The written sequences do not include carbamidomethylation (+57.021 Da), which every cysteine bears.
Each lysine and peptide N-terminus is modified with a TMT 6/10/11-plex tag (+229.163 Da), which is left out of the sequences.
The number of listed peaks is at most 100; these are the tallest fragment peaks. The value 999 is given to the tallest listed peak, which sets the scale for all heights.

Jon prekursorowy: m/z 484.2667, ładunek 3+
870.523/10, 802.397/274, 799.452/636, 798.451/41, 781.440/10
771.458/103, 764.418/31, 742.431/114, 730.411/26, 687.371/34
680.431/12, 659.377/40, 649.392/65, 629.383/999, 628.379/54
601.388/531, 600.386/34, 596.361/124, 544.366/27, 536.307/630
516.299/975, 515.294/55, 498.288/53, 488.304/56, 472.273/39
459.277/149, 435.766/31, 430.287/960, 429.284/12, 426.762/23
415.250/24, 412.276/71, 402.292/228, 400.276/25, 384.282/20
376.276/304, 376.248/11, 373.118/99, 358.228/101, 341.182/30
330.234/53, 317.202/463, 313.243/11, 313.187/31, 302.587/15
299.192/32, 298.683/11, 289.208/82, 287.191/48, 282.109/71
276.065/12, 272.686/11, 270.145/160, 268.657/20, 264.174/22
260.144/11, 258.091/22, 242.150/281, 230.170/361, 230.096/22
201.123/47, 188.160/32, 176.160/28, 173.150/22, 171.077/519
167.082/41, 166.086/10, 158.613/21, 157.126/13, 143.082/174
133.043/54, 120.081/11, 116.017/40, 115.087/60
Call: SLPCDICK
Estimated confidence: 99%
Molecular formula: C56[13C]8H109N13[15N]2O18S2
Share of listed intensity explained: 38%
Bonds covered: 6 of 7
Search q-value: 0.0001
Precursor neutral mass: 1449.778 Da
Peak identities: {"430.287": "b2", "536.307": "y2", "317.202": "b1", "230.170": "cleaved tag", "376.276": "y1", "802.397": "b5", "402.292": "a2", "373.118": "internal PCD", "289.208": "a1", "412.276": "b2-H2O", "649.392": "y3", "133.043": "imm. C(cam)", "659.377": "a4", "687.371": "b4", "764.418": "y4", "268.657": "y2^2", "260.144": "y2-NH3^2"}

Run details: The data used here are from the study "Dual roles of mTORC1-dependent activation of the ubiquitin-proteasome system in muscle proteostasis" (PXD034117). The sample is from Mus musculus. Experimental condition: material: skeletal muscle. Digested with trypsin. The spectra were recorded on Q Exactive HF.